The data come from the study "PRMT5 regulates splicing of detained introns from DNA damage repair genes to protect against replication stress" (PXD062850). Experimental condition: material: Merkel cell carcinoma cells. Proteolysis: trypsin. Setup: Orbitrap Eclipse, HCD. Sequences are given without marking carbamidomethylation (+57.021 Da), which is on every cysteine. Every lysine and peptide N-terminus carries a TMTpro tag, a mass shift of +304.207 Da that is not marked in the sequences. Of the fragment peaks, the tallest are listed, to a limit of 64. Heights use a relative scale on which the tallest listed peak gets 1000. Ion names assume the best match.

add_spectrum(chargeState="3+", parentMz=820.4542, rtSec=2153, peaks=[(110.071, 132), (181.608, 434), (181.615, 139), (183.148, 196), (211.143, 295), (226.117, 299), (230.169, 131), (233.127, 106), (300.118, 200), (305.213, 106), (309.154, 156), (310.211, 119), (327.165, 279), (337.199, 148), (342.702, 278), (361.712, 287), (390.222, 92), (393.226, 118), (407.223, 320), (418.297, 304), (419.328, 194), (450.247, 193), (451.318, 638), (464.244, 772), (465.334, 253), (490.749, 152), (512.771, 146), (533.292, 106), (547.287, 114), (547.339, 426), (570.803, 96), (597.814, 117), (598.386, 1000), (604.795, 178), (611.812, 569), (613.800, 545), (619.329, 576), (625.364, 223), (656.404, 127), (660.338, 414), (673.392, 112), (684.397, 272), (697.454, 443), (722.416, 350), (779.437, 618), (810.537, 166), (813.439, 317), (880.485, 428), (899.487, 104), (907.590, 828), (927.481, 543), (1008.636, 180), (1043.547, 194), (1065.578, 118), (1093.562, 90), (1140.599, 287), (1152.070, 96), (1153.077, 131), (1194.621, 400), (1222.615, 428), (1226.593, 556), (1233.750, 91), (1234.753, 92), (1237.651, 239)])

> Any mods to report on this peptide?
No modifications to list.

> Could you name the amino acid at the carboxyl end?
Lysine, i.e. K.

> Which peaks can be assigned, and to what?
m/z 110.071: immonium H
m/z 183.148: int. PL-CO
m/z 211.143: int. PL
m/z 226.117: int. PQ
m/z 300.118: int. PSD
m/z 305.213: tag ion
m/z 309.154: int. PQT-H2O
m/z 310.211: int. PLV
m/z 327.165: int. PQT
m/z 342.702: b3++
m/z 407.223: b4++
m/z 418.297: b1+
m/z 451.318: y1+
m/z 464.244: b5++
m/z 512.771: b6++
m/z 547.287: b7-H2O++
m/z 547.339: b2+
m/z 598.386: y2+
m/z 604.795: b8-H2O++
m/z 613.800: b8++
m/z 656.404: a3+
m/z 684.397: b3+
m/z 697.454: y3+
m/z 810.537: y4+
m/z 813.439: b4+
m/z 899.487: a5+
m/z 907.590: y5+
m/z 927.481: b5+
m/z 1008.636: y6+
m/z 1093.562: b7-H2O+
m/z 1226.593: b8+
m/z 1233.750: y8+
m/z 1234.753: y8+ 13C

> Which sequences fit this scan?
LEHENPSDPQTPLVFK (confidence 99%)

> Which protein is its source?
Presequence protease, mitochondrial (PITRM1, Q5JRX3), residues 184 to 199.